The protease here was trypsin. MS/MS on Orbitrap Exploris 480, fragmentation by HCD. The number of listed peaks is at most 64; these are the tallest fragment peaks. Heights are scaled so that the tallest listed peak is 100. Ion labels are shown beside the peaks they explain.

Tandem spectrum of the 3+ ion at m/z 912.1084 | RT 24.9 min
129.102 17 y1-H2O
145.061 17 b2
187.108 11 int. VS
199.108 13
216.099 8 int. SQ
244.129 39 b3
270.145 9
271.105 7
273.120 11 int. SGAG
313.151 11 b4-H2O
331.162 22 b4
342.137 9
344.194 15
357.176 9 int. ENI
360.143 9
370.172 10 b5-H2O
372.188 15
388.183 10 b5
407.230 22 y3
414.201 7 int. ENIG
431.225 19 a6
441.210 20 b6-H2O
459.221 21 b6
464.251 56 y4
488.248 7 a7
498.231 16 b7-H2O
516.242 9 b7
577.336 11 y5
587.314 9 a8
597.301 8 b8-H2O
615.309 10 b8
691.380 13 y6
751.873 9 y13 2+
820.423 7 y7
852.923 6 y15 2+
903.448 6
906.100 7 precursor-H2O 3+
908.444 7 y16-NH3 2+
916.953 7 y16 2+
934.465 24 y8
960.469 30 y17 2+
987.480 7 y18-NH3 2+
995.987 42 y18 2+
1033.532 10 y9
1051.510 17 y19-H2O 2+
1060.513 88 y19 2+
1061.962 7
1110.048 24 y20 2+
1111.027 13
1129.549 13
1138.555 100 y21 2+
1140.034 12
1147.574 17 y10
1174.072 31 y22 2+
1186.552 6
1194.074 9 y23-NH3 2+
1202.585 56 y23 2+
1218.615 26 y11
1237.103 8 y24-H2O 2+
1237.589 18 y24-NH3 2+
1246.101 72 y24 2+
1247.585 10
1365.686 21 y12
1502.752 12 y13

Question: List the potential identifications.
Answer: {"SGVSGAGVEASQTTHFANVNENIGPYK": "almost certain"}

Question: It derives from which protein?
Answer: N-acetyl-gamma-glutamyl-phosphate reductase (argC, Q6M102, Methanococcus maripaludis), residues 177 to 203.

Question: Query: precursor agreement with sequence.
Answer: theoretical_mz=912.1071; error=+1.4 ppm.

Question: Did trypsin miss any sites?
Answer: It has none.

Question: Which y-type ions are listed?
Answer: y3, y4, y5, y6, y7, y8, y9, y10, y11, y12, y13, y15, y16, y17, y18, y19, y20, y21, y22, y23 and y24.